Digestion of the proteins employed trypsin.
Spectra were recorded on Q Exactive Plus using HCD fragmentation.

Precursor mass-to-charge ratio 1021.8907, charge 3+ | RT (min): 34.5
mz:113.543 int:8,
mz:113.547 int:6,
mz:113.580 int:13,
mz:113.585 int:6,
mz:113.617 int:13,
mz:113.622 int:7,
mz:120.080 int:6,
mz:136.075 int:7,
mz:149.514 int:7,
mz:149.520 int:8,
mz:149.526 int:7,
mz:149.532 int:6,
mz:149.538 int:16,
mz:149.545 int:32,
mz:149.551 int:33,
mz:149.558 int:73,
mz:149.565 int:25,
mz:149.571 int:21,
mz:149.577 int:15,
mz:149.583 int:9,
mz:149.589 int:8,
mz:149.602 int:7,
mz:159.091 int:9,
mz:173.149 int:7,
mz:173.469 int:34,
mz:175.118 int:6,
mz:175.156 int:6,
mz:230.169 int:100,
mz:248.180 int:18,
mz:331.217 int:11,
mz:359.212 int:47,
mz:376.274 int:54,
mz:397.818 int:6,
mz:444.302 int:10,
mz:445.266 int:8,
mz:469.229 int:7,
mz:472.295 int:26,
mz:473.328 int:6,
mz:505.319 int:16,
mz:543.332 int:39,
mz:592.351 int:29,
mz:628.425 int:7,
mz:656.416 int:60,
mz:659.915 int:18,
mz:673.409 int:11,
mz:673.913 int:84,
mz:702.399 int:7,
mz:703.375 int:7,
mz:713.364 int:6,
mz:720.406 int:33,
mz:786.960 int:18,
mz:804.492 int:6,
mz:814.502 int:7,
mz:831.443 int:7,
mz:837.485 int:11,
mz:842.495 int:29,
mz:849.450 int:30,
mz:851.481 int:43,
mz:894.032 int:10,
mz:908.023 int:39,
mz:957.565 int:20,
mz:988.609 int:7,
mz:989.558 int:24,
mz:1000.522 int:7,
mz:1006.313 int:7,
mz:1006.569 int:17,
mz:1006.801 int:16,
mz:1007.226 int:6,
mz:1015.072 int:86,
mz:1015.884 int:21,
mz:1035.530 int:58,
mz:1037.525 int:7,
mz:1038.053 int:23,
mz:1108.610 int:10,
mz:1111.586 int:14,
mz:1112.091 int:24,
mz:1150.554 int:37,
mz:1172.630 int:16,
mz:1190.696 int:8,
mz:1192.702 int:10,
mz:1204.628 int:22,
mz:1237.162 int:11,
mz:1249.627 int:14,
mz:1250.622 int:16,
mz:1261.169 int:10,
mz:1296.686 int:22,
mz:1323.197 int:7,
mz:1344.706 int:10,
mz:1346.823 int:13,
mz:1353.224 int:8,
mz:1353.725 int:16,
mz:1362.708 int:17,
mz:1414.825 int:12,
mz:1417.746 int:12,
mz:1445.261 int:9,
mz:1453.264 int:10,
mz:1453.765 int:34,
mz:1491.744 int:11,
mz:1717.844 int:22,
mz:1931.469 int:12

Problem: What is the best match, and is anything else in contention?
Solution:
#1 (+229.16)-EIALWFK(+229.16)PEELVDWEQSQ(+0.98)K(+229.16) | 99%

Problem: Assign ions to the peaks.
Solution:
- 120.080: imm. F
- 159.091: imm. W
- 230.169: whole tag
- 331.217: a1
- 359.212: b1
- 376.274: y1
- 444.302: a2
- 469.229: PEEL internal
- 472.295: b2
- 505.319: y2
- 543.332: b3
- 592.351: y3
- 628.425: a4
- 656.416: b4
- 673.913: b7++
- 702.399: y4-H2O
- 703.375: y4-NH3
- 720.406: y4
- 786.960: b9++
- 804.492: LWFK(+229.16) internal
- 814.502: a5
- 831.443: y5-H2O
- 842.495: b5
- 849.450: y5
- 851.481: b10++
- 908.023: b11++
- 957.565: b12++
- 989.558: b6
- 1015.072: b13++
- 1015.884: p-H2O+++
- 1035.530: y6
- 1038.053: y13++
- 1111.586: y14++
- 1112.091: y14++ isotope
- 1150.554: y7
- 1172.630: b15++
- 1204.628: y15++
- 1249.627: y8
- 1250.622: y8 isotope
- 1261.169: y16++
- 1296.686: y17++
- 1344.706: b18++
- 1346.823: b7
- 1353.224: y18++
- 1353.725: y18++ isotope
- 1362.708: y9
- 1491.744: y10
- 1717.844: y12

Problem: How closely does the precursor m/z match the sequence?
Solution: The calculated m/z equals 1021.8931; accordingly, the error equals -2.3 ppm.

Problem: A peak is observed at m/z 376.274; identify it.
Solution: The m/z 376.274 peak is y1, meaning the last residue (K), charge 1+.